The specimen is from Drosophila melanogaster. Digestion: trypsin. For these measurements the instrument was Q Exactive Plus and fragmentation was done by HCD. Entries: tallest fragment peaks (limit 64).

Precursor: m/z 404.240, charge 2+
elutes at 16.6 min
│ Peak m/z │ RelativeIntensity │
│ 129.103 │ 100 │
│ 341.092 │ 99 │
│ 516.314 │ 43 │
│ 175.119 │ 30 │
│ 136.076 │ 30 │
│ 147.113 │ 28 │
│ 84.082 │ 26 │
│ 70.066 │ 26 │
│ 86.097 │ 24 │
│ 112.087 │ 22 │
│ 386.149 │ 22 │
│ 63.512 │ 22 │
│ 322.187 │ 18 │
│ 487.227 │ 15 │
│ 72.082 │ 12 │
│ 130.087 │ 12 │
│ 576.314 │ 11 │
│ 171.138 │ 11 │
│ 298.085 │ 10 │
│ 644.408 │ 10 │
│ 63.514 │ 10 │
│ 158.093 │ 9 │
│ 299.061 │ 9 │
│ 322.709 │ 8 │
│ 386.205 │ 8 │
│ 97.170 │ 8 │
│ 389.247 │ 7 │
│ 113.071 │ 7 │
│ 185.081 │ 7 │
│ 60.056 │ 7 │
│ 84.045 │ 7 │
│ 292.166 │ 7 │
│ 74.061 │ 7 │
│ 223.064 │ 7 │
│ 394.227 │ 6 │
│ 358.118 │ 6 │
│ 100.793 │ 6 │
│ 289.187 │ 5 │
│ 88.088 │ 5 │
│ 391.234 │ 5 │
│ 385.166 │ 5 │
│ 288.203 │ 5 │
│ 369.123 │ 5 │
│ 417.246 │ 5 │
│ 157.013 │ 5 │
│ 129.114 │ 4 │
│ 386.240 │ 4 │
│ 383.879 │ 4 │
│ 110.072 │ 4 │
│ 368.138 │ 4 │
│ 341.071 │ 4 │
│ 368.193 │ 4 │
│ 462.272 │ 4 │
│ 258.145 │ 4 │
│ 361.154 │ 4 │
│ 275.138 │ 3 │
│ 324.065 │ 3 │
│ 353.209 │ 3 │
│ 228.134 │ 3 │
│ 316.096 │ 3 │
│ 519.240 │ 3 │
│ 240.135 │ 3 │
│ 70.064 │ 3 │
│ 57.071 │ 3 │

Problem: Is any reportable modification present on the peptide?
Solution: No reportable modification.

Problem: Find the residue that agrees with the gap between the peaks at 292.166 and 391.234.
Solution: Between the peaks lies a gap of 99.068, matching valine (V), for which the residue mass is 99.068.

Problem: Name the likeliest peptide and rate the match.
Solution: YKVQAAK
Match probability: 0.99
Alternatives: -

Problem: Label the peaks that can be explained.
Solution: 147.113 is y1, 289.187 is y3, 417.246 is y4, 516.314 is y5, 644.408 is y6, 322.709 is y6++, 292.166 is b2, 391.234 is b3, 129.103 is y1-H2O, 130.087 is y1-NH3, 275.138 is b2-NH3, 72.082 is imm. V, 84.045 is imm. Q-NH3, 84.082 is imm. K-NH3, 136.076 is imm. Y

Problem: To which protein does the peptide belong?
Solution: Acetyl-CoA carboxylase, isoform A (Acc, A1Z784), residues 818 to 824.

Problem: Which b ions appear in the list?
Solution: b2 and b3.